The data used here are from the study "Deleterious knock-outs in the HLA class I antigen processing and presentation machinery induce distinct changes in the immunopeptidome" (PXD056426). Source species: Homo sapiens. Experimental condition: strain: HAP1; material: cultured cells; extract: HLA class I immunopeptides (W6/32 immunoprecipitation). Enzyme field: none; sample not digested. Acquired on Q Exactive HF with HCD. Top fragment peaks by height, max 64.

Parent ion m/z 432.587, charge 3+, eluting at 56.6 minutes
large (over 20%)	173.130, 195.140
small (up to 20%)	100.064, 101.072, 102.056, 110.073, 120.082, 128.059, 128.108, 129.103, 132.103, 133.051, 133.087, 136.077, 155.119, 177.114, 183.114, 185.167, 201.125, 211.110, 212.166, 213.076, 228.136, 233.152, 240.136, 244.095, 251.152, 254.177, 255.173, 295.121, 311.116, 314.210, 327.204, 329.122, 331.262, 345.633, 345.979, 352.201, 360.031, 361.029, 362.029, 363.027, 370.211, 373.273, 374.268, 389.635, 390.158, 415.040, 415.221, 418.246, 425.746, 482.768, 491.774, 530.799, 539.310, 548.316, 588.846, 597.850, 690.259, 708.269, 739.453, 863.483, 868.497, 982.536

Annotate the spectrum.
132.103: y1; 233.152: y2; 370.211: y3; 739.453: y6; 868.497: y7; 982.536: y8; 491.774: y8 2+; 548.316: y9 2+; 597.850: y10 2+; 201.125: b2; 314.210: b3; 352.201: y3-H2O; 425.746: y7-H2O 2+; 482.768: y8-H2O 2+; 539.310: y9-H2O 2+; 588.846: y10-H2O 2+; 183.114: b2-H2O; 173.130: a2; 228.136: internal LN; 244.095: internal NE; 251.152: internal LH; 327.204: internal VLN; 101.072: imm. Q; 102.056: imm. E; 110.073: imm. H

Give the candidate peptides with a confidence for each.
1. TVLNEKQLHTL (confident)

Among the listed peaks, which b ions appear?
b2 and b3.

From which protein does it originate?
Insulin gene enhancer protein ISL-1 (ISL1, P61371), residues 186 to 196 (shared; other genes: 1).

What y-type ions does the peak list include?
y1, y2, y3, y6, y7, y8, y9 and y10.

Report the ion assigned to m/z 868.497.
m/z 868.497: y7, the last 7 residues (EKQLHTL), charge 1+.